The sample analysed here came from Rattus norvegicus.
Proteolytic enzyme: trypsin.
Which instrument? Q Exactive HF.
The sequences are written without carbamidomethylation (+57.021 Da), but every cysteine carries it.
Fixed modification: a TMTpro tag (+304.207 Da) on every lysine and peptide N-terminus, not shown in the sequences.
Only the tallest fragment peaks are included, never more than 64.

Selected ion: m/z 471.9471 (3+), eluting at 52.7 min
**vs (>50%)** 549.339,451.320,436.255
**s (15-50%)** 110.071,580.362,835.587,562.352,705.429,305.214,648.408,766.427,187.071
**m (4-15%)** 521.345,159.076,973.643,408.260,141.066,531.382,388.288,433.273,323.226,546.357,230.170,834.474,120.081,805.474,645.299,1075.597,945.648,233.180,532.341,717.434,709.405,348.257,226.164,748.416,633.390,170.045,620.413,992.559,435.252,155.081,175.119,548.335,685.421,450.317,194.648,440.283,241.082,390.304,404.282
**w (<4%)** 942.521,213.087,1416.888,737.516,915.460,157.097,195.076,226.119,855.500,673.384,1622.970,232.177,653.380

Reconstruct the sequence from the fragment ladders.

The precursor has m/z 471.9471 and charge 3+, which gives a neutral mass of 1412.819 Da.

y ladder, starting at 19.018 for water plus a proton, read from the C-terminus:
y1 451.320: +432.302 = K(+304.21)
y2 580.362: +129.042 = E
y3 709.405: +129.043 = E
y4 766.427: +57.022 = G
MH+ - last y ion: 647.40 = a gap, not read here

b series, N-terminal end first, starting from the mass of a proton (1.007):
b1 436.255: +435.248 = M with the terminal +304.21
b2 549.339: +113.084 = L/I
b3 648.408: +99.069 = V
b4 705.429: +57.021 = G
b5 834.474: +129.045 = E
Whole peptide (MH+, less water) minus the last b ion: 561.34 = a gap that fits E + K(+304.21) (order open)

Sequence matched: MIVGEEK (theoretical mass 1412.819 Da). The steps do not tell L from I, so the letters chosen there are not shown by the ladders.

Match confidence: confident, 99%
Ion assignments: internal VG 157.097, internal GE-CO 159.076, internal GE 187.071, y1(2+) 226.164, tag ion 305.214, a1 408.260, b1 436.255, y1 451.320, a2 521.345, b2 549.339, y2-H2O 562.352, y2 580.362, a3 620.413, b3 648.408, b4 705.429, y3 709.405, y4-H2O 748.416, y4 766.427, b5 834.474